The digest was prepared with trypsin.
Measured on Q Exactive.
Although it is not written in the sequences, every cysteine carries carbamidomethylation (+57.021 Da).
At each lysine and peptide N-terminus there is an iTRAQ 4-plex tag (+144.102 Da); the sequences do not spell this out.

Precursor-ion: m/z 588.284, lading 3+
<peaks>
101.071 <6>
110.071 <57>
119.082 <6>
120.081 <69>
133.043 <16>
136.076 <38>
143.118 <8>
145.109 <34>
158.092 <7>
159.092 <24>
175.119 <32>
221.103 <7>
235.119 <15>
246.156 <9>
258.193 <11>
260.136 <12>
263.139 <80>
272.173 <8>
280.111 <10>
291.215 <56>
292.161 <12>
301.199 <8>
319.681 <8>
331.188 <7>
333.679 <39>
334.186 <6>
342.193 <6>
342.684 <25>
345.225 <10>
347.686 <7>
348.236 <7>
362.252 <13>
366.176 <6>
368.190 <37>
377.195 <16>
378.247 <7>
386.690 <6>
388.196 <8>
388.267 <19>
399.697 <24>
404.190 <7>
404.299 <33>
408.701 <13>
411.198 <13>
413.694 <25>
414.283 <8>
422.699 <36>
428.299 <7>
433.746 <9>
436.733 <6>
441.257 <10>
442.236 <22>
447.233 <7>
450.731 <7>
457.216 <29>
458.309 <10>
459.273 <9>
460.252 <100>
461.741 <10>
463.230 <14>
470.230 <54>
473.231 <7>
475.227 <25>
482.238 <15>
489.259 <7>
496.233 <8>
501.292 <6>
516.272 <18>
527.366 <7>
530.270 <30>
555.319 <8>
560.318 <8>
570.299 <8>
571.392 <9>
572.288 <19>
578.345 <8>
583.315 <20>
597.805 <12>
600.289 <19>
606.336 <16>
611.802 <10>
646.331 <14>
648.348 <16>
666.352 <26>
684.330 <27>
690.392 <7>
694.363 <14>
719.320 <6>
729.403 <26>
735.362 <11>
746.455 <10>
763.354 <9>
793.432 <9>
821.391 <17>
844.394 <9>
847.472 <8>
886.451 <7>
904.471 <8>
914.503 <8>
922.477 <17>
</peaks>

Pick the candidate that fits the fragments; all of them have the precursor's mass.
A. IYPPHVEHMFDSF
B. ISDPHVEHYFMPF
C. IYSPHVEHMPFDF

(B)

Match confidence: near certain, 99%
Annotated peaks:
110.071  immonium H
120.081  immonium F
136.076  immonium Y
145.109  tag ion
258.193  b1
263.139  y2
334.186  internal PHV
345.225  b2
347.686  b5++
366.176  internal HVE
460.252  b3
461.741  b7++
463.230  internal PHVE
530.270  b8++
600.289  internal PHVEH
611.802  b9++
694.363  b5
763.354  internal PHVEHY
793.432  b6
904.471  b7-H2O
922.477  b7